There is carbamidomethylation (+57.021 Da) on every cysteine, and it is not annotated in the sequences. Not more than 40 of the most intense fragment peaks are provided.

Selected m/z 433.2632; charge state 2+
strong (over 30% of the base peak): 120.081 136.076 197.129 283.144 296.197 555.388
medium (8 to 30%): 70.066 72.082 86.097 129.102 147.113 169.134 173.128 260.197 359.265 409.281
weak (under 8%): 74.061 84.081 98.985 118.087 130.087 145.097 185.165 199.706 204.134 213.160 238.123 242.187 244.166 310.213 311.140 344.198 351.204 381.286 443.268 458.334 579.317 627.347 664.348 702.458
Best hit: YFPVVLK, probability 0.99
Mods: none
Calculated monoisotopic mass: 864.5109 Da
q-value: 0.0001
Precursor neutral mass: 864.512 Da
Stretches of unproven order: none
Fragment matches: 147.113 -> y1+, 260.197 -> y2+, 359.265 -> y3+, 458.334 -> y4+, 555.388 -> y5+, 702.458 -> y6+, 311.140 -> b2+, 129.102 -> y1-H2O+, 130.087 -> y1-NH3+, 242.187 -> y2-H2O+, 283.144 -> a2+, 169.134 -> PV-CO internal, 185.165 -> VL-CO internal, 197.129 -> PV internal, 213.160 -> VL internal, 296.197 -> PVV internal, 344.198 -> FPV internal, 409.281 -> PVVL internal, 443.268 -> FPVV internal, 70.066 -> imm. P, 72.082 -> imm. V, 84.081 -> imm. K-NH3, 86.097 -> imm. L/I, 120.081 -> imm. F, 136.076 -> imm. Y

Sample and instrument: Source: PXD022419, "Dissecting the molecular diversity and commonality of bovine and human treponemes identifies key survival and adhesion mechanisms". Digestion: trypsin. MS instrument: Q Exactive.